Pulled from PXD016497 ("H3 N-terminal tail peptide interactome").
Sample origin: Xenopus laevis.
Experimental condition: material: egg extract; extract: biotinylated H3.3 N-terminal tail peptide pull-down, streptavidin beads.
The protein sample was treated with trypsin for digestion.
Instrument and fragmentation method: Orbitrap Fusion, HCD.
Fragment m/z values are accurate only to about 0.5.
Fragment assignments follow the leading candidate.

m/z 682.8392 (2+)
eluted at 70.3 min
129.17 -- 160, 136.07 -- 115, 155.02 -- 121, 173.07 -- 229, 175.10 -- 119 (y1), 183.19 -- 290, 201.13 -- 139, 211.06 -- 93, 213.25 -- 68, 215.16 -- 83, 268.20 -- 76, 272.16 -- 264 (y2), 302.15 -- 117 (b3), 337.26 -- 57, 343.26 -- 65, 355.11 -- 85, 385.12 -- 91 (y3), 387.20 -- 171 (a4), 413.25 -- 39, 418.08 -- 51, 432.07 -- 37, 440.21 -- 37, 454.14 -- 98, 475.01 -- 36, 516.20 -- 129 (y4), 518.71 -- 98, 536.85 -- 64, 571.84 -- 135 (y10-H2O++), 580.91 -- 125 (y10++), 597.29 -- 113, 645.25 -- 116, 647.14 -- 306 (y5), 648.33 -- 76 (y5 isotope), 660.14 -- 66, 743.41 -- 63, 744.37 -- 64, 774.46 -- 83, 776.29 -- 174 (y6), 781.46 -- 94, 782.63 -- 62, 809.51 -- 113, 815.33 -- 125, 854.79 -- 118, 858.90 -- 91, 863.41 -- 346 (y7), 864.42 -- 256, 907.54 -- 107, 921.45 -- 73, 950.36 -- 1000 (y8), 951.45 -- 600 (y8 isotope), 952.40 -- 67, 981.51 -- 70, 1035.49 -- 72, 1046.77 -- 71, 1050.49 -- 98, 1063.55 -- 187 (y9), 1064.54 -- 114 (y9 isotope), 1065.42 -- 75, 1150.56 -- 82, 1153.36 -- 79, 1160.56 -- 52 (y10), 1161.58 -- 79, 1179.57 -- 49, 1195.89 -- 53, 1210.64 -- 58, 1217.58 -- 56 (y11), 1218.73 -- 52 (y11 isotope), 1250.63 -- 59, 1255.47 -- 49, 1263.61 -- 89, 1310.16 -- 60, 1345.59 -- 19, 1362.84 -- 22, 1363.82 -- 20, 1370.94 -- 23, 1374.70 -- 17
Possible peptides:
1. FGPLSSEMMIPR, secure, 99%
PTMs: none; Molecular formula: C60H97N15O17S2; Theoretical neutral mass: 1363.6628 Da; Bond coverage: 11 of 11; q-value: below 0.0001